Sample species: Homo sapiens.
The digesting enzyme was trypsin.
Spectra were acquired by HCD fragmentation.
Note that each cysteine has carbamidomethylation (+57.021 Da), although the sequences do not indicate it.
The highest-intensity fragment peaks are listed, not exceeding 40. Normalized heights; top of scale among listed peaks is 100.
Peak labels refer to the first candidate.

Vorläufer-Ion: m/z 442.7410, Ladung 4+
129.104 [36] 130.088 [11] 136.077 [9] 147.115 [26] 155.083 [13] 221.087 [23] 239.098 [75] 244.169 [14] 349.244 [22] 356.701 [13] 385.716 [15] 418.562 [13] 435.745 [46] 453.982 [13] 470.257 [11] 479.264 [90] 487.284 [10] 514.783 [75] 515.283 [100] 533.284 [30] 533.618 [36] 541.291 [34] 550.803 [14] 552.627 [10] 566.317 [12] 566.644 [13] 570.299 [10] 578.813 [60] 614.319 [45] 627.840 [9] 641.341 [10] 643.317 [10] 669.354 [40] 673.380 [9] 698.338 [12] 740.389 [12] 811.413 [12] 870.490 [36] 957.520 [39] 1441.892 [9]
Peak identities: y1 +K at 147.12, y8 at 870.49, y8++ at 435.75, y9 +S at 957.52, y9++ at 479.26, y10++ +A at 514.78, y12++ +GA at 578.81, y13+++ +P at 418.56, y16+++ +RMG at 533.28, b4 at 515.28, b6 +PG at 669.35, b7 +A at 740.39, y1-H2O at 129.10, y1-NH3 at 130.09, y9-H2O++ at 470.26, y11-H2O++ at 541.29, y12-NH3++ at 570.30, a4 at 487.28, int. GP at 155.08, y16+++ iso1 at 533.62
Candidates:
1. (ac)-KRMGPGAASGGERPNLK, very high, 98%
PTMs: acetylation on the N-terminus; Chemical formula: C73H126N26O23S; Theoretical neutral mass: 1766.9210 Da; Error: +7.9 ppm; Bond coverage: 8 of 16; Protein: Ras-related protein Rab-1B (RAB1B, Q9H0U4); Position in protein: 171-187; Protein's organism: Homo sapiens; Observed mass: 1766.935 Da; Order not shown by the fragments: R2-G4, G10-L16